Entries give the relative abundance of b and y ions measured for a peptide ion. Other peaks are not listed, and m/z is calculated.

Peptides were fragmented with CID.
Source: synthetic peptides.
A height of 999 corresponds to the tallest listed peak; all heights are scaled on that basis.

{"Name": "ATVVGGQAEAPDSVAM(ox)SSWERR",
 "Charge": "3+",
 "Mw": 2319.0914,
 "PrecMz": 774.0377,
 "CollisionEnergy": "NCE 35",
 "mz_array": [272.16,371.23,410.71,428.25,569.28,612.79,613.33,646.34,670.31,684.37,718.83,733.37,754.35,813.41,818.87,854.39,884.45,918.42,946.93,967.44,975.44,1024.98,1074.51],
 "intensity_array": [20,40,20,20,10,20,40,10,10,80,50,20,100,20,150,270,20,90,350,40,999,330,60],
 "ann": ["b3","b4","y6^2+","b5","y9^2+","y10^2+","b7","y4","y11^2+","b8","y12^2+","y5","y13^2+","b9","y14^2+","y15^2+","b10","y16^2+","y17^2+","y7","y18^2+","y19^2+","y20^2+"]}

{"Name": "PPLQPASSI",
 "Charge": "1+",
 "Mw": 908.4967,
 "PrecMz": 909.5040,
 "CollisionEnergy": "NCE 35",
 "mz_array": [306.17,308.20,377.20,436.26,474.26,533.31,602.31,604.35,691.38,715.40,778.41,812.45],
 "intensity_array": [40,90,20,999,360,30,60,150,170,10,140,150],
 "ann": ["y3","b3","y4","b4","y5","b5","y6","b6","b7","y7","b8","y8"]}

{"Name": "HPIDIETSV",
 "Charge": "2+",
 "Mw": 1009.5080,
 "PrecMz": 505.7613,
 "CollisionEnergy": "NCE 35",
 "mz_array": [205.12,306.17,348.20,403.71,435.21,447.22,463.23,576.31,705.36,806.40,893.44],
 "intensity_array": [516,322,32,129,129,580,32,193,677,999,806],
 "ann": ["y2","y3","b3","b7^2+","y4","b8^2+","b4","b5","b6","b7","b8"]}

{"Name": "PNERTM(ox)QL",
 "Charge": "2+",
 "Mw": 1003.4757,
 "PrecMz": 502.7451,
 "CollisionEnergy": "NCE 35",
 "mz_array": [212.10,249.13,260.16,341.15,373.17,397.20,407.20,437.20,454.22,497.25,598.29,664.34,745.33,793.39,873.39,907.43],
 "intensity_array": [171,24,73,171,110,24,61,999,37,97,85,183,353,292,49,207],
 "ann": ["b2","b4^2+","y2","b3","b6^2+","y6^2+","y3","b7^2+","y7^2+","b4","b5","y5","b6","y6","b7","y7"]}

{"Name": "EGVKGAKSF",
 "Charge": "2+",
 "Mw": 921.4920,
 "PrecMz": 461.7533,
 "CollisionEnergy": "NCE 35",
 "mz_array": [166.09,253.12,368.72,379.21,397.23,414.23,509.27,542.29,637.37,670.39,757.42],
 "intensity_array": [154,538,154,461,999,77,384,154,230,461,77],
 "ann": ["y1","y2","y7^2+","b8^2+","y8^2+","b4","y5","b6","y6","b7","b8"]}

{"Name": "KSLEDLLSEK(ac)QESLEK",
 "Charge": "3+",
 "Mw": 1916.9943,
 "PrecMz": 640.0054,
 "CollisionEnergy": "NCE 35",
 "mz_array": [276.16,367.19,389.24,400.23,443.75,452.24,458.26,476.27,508.27,516.76,560.28,573.29,593.32,605.31,616.82,657.35,673.36,686.37,721.87,730.88,733.37,765.39,799.46,821.93,886.49,895.46,903.48,1015.53,1032.52,1119.55,1185.64],
 "intensity_array": [90,40,80,40,50,140,50,250,60,90,509,40,320,270,70,140,20,170,300,20,370,120,390,170,999,20,140,80,110,80,30],
 "ann": ["y2","y6^2+","y3","b7^2+","b8^2+","y7^2+","b4","y4","b9^2+","y8^2+","y9^2+","b5","b10^2+","y5","y10^2+","b11^2+","y11^2+","b6","b12^2+","y12^2+","y6","b13^2+","b7","b14^2+","b8","y15^2+","y7","b9","y8","y9","b10"]}

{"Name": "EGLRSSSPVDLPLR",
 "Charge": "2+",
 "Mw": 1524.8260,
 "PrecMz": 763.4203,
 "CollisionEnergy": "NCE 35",
 "mz_array": [385.26,456.26,498.34,613.37,698.90,717.35,809.49,896.52,913.47,983.55,1028.50,1070.58,1141.58,1351.72],
 "intensity_array": [40,20,999,20,400,20,60,30,20,30,969,70,70,20],
 "ann": ["y3","b4","y4","y5","y13^2+","b7","y7","y8","b9","y9","b10","y10","b11","b13"]}

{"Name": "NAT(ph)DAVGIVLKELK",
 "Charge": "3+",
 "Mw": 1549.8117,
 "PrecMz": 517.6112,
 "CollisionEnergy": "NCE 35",
 "mz_array": [186.09,260.20,315.71,365.25,367.10,389.24,421.79,450.30,482.13,499.83,535.35,553.17,581.80,592.87,630.42,646.32,652.23,683.37,702.86,709.26,718.89,729.49,822.34,899.59,921.41,1034.49],
 "intensity_array": [188,376,35,82,212,71,59,306,129,717,188,24,47,599,47,282,47,999,24,12,188,47,47,24,12,24],
 "ann": ["b2","y2","y5^2+","y6^2+","b3","y3","y7^2+","y8^2+","b4","y9^2+","y10^2+","b5","b11^2+","y11^2+","y5","b12^2+","b6","y12^2+","b13^2+","b7","y13^2+","y6","b8","y8","b9","b10"]}

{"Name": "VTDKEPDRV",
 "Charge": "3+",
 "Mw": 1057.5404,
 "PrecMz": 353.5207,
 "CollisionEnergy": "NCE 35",
 "mz_array": [201.12,243.64,274.19,287.15,308.16,335.67,372.21,429.72,444.25,471.24,480.24,486.27,573.29,615.31],
 "intensity_array": [120,70,40,70,30,20,30,569,10,60,999,90,20,10],
 "ann": ["b2","y4^2+","y2","b5^2+","y5^2+","b6^2+","y6^2+","y7^2+","b4","b8^2+","y8^2+","y4","b5","y5"]}